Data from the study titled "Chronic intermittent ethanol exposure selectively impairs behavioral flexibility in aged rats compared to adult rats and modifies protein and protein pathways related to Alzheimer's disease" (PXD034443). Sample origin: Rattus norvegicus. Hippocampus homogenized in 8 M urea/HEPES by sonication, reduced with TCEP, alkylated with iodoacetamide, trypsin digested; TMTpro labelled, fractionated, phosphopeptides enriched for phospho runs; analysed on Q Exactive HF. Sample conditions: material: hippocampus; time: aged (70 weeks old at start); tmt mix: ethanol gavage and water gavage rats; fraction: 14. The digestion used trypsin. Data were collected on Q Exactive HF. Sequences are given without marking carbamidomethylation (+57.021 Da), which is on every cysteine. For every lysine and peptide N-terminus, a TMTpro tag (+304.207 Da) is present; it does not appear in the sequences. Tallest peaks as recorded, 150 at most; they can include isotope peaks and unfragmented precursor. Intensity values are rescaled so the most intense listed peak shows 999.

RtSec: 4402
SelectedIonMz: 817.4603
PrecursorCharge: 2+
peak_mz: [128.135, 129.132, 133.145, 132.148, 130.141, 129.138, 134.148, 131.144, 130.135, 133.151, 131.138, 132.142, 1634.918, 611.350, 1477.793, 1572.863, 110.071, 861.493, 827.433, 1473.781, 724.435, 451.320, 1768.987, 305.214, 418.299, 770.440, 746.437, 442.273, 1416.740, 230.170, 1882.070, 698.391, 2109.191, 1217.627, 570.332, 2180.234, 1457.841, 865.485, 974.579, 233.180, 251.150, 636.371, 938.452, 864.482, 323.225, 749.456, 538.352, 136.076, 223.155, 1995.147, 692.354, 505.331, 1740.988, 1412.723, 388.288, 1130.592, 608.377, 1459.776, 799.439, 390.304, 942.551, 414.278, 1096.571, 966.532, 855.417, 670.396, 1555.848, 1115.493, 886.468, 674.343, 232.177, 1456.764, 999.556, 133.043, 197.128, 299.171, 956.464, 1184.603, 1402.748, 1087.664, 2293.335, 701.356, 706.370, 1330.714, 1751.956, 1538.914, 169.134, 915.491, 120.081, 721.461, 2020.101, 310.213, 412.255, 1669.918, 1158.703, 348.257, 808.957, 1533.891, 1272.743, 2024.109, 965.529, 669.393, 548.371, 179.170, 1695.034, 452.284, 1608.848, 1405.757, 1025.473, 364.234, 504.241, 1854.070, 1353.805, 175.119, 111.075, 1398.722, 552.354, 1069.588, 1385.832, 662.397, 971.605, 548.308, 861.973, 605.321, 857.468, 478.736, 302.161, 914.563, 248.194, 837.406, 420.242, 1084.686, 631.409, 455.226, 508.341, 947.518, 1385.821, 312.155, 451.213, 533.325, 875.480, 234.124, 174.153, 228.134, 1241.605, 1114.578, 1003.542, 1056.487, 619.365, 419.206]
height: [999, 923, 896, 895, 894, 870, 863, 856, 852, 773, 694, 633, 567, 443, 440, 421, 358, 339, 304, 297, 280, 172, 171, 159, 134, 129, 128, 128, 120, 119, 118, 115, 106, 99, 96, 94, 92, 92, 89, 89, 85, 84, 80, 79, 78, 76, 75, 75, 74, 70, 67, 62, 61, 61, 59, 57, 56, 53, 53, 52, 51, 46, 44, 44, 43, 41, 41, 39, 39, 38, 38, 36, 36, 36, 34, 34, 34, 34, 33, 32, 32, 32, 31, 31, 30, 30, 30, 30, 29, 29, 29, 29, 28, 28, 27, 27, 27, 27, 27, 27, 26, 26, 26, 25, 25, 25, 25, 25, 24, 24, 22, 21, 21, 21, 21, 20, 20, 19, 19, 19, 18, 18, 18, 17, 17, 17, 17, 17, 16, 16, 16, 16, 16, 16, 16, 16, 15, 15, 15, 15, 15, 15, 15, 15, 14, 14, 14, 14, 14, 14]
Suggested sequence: LSMIN(deam)TMSK
Confidence in the match: fairly high
Mods: deamidation on N5; Elemental formula: C58[13C]14H126N12[15N]4O21S2; Intensity explained: 58%; Protein: Endophilin-A1 (Sh3gl2, O35179); Location: 68-76; Stretches of unproven order: none
Fragment assignments: 128.135: reporter; 129.132: reporter; 129.138: reporter; 130.135: reporter; 130.141: reporter; 131.138: reporter; 131.144: reporter; 132.142: reporter; 132.148: reporter; 133.145: reporter; 133.151: reporter; 134.148: reporter; 305.214: intact tag; 390.304: a1; 418.299: b1; 451.320: y1; 505.331: b2; 538.352: y2; 608.377: a3; 636.371: b3; 669.393: y3; 721.461: a4; 749.456: b4; 770.440: y4; 864.482: b5; 947.518: b6-H2O; 965.529: b6; 1096.571: b7